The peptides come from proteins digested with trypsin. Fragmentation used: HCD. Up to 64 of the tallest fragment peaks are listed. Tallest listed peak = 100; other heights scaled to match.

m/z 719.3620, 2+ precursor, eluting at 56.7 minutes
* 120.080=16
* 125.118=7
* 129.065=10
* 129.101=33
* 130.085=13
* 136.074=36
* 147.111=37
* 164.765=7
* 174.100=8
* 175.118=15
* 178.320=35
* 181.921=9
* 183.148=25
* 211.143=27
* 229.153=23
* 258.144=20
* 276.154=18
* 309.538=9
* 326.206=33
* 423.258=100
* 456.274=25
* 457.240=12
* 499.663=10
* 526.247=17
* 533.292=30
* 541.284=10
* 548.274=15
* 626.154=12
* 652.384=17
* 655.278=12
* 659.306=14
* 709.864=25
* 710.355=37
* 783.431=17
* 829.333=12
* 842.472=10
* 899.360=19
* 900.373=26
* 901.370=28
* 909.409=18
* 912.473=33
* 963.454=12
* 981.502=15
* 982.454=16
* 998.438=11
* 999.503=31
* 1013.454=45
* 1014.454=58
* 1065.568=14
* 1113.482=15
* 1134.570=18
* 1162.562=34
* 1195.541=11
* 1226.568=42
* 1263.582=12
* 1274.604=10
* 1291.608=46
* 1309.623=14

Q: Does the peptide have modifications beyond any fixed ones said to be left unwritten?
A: Nope.

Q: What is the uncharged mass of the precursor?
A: 1436.709 Da [(m/z − 1.00728) × 2].

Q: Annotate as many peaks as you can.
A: 129.101 (y1-H2O), 130.085 (y1-NH3), 136.074 (imm(Y)), 147.111 (y1), 258.144 (y2-H2O), 276.154 (y2), 456.274 (b3), 526.247 (y4), 548.274 (y9²⁺), 652.384 (b5), 710.355 (parent-H2O²⁺), 783.431 (b6), 912.473 (b7), 981.502 (b8-H2O), 982.454 (y8), 999.503 (b8), 1134.570 (a9), 1162.562 (b9), 1291.608 (b10)

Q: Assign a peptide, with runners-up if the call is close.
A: RWLPVMESYEK
Probability correct: 0.99